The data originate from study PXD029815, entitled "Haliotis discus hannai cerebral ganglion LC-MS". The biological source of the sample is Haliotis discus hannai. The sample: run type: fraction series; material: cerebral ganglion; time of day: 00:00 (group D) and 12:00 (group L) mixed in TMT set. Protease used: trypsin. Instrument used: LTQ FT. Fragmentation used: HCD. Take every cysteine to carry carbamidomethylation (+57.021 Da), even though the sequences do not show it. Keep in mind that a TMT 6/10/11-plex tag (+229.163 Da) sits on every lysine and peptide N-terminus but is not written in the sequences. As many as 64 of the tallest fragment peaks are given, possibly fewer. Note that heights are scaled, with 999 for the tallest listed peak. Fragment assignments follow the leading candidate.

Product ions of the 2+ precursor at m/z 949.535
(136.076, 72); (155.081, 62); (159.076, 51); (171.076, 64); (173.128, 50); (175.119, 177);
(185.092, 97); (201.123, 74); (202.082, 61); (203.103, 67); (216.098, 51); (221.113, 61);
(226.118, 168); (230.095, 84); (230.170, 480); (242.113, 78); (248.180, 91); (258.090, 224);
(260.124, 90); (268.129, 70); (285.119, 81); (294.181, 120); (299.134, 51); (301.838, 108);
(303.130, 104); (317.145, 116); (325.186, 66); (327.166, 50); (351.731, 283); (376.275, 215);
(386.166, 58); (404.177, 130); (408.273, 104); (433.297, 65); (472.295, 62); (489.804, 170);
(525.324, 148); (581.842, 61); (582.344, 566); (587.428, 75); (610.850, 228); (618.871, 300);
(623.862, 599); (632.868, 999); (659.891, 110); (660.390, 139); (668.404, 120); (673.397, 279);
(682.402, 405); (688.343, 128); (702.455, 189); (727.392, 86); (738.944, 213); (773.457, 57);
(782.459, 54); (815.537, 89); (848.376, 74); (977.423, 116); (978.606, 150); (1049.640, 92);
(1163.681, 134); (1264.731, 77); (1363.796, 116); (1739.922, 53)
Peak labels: 136.076 = imm. Y, 159.076 = int(GT), 173.128 = int(TV-CO), 201.123 = int(TV), 202.082 = int(SGG), 203.103 = y2-H2O, 216.098 = int(NT), 221.113 = y2, 230.170 = tag ion, 260.124 = y3-H2O, 303.130 = int(SGGT), 317.145 = y4-H2O, 404.177 = y5-H2O, 587.428 = b1, 623.862 = b7-H2O++, 632.868 = b7++, 673.397 = b8-H2O++, 682.402 = b8++, 702.455 = b2, 738.944 = b9++, 773.457 = b10-H2O++, 782.459 = b10++, 815.537 = b3, 978.606 = b4, 1049.640 = b5, 1163.681 = b6, 1264.731 = b7, 1363.796 = b8
Candidates:
  KDLYANTVLSGGTT	99%
PTMs: only the fixed ones
Monoisotopic mass: 1897.0562 Da
Matched intensity: 51%
Bond coverage: 11 of 13
Neutral mass: 1897.055 Da
Order not shown by the fragments: none